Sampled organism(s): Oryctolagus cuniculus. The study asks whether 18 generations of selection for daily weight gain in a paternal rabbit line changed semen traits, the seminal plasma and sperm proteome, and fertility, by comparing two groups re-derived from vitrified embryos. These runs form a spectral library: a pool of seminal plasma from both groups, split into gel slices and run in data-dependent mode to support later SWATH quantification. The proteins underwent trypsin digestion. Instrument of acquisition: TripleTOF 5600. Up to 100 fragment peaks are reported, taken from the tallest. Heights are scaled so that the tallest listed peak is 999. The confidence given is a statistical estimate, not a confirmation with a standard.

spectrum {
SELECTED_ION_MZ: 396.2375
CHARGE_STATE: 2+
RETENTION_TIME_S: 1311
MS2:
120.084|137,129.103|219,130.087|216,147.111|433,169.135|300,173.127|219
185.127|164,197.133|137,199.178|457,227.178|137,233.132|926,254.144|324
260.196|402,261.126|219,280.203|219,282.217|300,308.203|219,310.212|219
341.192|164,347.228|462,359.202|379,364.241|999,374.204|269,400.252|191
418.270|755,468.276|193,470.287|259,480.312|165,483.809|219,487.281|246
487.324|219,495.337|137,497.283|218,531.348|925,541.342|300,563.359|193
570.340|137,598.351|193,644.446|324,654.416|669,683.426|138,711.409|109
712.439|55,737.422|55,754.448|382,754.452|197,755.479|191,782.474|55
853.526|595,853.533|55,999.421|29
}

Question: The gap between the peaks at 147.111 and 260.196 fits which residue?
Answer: With a residue mass of 113.084, leucine or isoleucine (L/I) matches the gap of 113.085.

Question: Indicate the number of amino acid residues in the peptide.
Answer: 7 residues in total.

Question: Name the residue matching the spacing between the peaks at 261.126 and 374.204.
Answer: The distance between the peaks is 113.078, which fits the residue mass of leucine or isoleucine (L/I), 113.084.

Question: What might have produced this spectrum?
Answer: M[Oxidation]LIASIK
Assignment confidence: 0.99

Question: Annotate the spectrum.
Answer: 129.10: y1-H2O, 130.09: y1-NH3, 147.11: y1, 233.13: a2, 260.20: y2, 261.13: b2, 310.21: b3-CH4SO, 347.23: y3, 364.24: p-CH4SO++, 374.20: b3, 400.25: y4-H2O, 418.27: y4, 468.28: b5-CH4SO, 531.35: y5, 644.45: y6

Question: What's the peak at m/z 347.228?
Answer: mz=347.228; ion=y3; description=the last 3 residues (SIK), charge 1+

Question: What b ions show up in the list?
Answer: b2 and b3.

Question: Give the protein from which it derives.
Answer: Inositol monophosphatase 1 (IMPA1, G1T7L5), residues 214 to 220.

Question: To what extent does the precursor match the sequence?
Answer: The m/z calculates to 396.2384, so the error is -2.3 ppm.